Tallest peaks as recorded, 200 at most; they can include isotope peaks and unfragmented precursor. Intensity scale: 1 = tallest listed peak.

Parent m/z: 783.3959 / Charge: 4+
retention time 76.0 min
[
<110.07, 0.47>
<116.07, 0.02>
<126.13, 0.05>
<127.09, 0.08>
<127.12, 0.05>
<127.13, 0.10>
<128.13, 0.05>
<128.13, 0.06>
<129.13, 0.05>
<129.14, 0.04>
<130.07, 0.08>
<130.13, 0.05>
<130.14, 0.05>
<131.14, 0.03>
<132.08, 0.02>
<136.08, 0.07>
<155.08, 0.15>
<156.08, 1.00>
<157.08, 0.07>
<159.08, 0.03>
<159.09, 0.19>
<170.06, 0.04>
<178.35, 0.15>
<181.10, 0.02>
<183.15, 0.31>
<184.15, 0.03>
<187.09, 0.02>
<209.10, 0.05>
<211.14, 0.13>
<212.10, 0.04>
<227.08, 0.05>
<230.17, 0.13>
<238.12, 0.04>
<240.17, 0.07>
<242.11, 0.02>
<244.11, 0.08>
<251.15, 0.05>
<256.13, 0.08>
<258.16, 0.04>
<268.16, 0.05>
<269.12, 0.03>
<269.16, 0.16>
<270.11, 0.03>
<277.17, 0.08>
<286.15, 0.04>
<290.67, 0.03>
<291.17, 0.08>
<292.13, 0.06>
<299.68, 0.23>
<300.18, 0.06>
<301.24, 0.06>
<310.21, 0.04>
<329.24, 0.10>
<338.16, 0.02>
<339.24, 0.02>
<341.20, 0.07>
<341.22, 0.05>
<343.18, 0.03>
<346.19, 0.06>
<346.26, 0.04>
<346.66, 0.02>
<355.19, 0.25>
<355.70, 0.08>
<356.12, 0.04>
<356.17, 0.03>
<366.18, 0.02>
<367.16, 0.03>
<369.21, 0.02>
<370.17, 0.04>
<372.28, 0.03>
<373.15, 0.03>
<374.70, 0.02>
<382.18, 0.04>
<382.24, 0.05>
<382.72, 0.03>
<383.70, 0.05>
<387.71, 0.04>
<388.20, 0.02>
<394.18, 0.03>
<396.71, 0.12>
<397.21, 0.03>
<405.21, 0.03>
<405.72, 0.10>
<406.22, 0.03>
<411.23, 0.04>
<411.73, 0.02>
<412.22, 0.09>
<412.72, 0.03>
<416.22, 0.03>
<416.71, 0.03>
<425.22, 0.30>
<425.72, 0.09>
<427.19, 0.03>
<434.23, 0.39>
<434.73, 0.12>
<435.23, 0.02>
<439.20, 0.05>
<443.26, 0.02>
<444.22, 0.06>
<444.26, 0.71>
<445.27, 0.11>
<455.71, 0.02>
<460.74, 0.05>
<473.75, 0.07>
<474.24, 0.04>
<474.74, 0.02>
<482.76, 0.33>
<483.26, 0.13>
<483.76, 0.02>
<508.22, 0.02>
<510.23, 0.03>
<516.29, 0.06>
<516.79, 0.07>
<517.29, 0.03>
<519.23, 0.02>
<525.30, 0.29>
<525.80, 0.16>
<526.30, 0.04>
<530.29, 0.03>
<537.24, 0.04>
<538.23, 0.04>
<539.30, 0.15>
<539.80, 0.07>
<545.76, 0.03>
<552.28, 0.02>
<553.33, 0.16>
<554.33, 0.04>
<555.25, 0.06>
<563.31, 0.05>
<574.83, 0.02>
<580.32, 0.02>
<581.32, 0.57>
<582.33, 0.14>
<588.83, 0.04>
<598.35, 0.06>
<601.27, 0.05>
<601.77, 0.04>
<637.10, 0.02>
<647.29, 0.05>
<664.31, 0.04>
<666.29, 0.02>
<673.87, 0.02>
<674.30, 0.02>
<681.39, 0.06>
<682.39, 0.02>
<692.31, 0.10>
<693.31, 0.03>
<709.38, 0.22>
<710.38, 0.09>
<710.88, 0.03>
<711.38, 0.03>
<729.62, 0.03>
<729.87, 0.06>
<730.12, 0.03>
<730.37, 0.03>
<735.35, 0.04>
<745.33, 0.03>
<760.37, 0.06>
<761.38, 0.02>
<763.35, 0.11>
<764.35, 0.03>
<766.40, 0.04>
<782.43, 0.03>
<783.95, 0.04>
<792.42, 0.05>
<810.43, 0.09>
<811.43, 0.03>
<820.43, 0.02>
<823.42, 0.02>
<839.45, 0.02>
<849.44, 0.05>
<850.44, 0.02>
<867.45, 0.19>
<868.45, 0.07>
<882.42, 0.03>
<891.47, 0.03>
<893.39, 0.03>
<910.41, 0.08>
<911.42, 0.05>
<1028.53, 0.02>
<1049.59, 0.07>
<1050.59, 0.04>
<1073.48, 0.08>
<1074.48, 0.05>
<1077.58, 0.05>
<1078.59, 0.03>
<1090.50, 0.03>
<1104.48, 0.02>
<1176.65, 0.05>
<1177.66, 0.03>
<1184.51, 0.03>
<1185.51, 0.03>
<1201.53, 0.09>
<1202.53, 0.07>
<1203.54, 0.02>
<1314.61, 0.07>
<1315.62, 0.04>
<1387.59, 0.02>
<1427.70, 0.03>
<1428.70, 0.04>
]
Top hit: (+229.16)-VDHQTGPIVWGEPGTNGQHAFYQLIH
Confidence in the match: confident, 99%
Lower-ranked matches: n/a
Modifications: a TMT 6/10/11-plex tag on the N-terminus
Formula: C140[13C]4H209N38[15N]O40
Calculated mass: 3129.5624 Da
Explained intensity: 70%
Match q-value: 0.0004
Termini: one end was not made by the enzyme
Residues the ladder does not order: W10-P13, T15-N16, G17-Q18, F21-Q23
Interpreted peaks:
m/z 156.08: y1
m/z 269.16: y2
m/z 382.24: y3
m/z 820.43: y6
m/z 891.47: y7
m/z 1028.53: y8
m/z 405.21: y10+++
m/z 1428.70: y12
m/z 329.24: b1
m/z 444.26: b2
m/z 581.32: b3
m/z 291.17: b3++
m/z 709.38: b4
m/z 355.19: b4++
m/z 810.43: b5
m/z 405.72: b5++
m/z 867.45: b6
m/z 434.23: b6++
m/z 482.76: b7++
m/z 1077.58: b8
m/z 539.30: b8++
m/z 1176.65: b9
m/z 588.83: b9++
m/z 823.42: b13++
m/z 251.15: y2-H2O
m/z 563.31: b3-H2O
m/z 346.19: b4-H2O++
m/z 792.42: b5-H2O
m/z 396.71: b5-H2O++
m/z 849.44: b6-H2O
m/z 425.22: b6-H2O++
m/z 473.75: b7-H2O++
m/z 474.24: b7-NH3++
m/z 530.29: b8-H2O++
m/z 580.32: b9-NH3++
m/z 301.24: a1
m/z 553.33: a3
m/z 681.39: a4
m/z 782.43: a5
m/z 839.45: a6
m/z 1049.59: a8
m/z 127.09: internal GP-CO
m/z 155.08: internal GP
m/z 159.08: internal TG
m/z 183.15: internal PI-CO
m/z 209.10: internal HA
m/z 211.14: internal PI
m/z 238.12: internal TGP-H2O
m/z 244.11: internal WG
m/z 256.13: internal TGP
m/z 258.16: internal VW-CO
m/z 268.16: internal GPI
m/z 286.15: internal VW
m/z 292.13: internal YQ
m/z 310.21: internal PIV
m/z 343.18: internal VWG
m/z 356.17: internal HAF
m/z 369.21: internal TGPI
m/z 370.17: internal PGTN
m/z 373.15: internal WGE
m/z 382.18: internal AFY
m/z 394.18: internal GQHA
m/z 427.19: internal PGTNG
m/z 439.20: internal FYQ
m/z 510.23: internal AFYQ
m/z 519.23: internal HAFY
m/z 552.28: internal FYQL
m/z 555.25: internal PGTNGQ
m/z 110.07: H immonium
m/z 136.08: Y immonium
m/z 159.09: W immonium
m/z 230.17: tag ion
m/z 126.13: tag reporter
m/z 127.12: tag reporter
m/z 127.13: tag reporter
m/z 128.13: tag reporter
m/z 128.13: tag reporter
m/z 129.13: tag reporter
m/z 129.14: tag reporter
m/z 130.13: tag reporter
m/z 130.14: tag reporter
m/z 131.14: tag reporter
m/z 157.08: y1 isotope
m/z 184.15: internal PI-CO isotope
m/z 355.70: b4++ isotope
m/z 397.21: b5-H2O++ isotope
m/z 406.22: b5++ isotope
m/z 425.72: b6-H2O++ isotope
m/z 434.73: b6++ isotope
m/z 435.23: b6++ 2nd isotope
m/z 445.27: b2 isotope
m/z 474.74: b7-NH3++ isotope
m/z 483.26: b7++ isotope
m/z 483.76: b7++ 2nd isotope
m/z 539.80: b8++ isotope
m/z 554.33: a3 isotope
m/z 582.33: b3 isotope
m/z 682.39: a4 isotope
m/z 710.38: b4 isotope
m/z 711.38: b4 2nd isotope
m/z 811.43: b5 isotope
m/z 850.44: b6-H2O isotope
m/z 868.45: b6 isotope
m/z 1050.59: a8 isotope
m/z 1078.59: b8 isotope
m/z 1177.66: b9 isotope

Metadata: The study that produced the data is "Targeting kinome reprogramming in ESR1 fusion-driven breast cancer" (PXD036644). The study covers Homo sapiens and Mus musculus. Sample details: material: patient-derived xenograft tumor; clinical group: ER-positive breast cancer; fraction: 04. Proteolytic enzyme: trypsin. Acquisition: HCD on LTQ Orbitrap.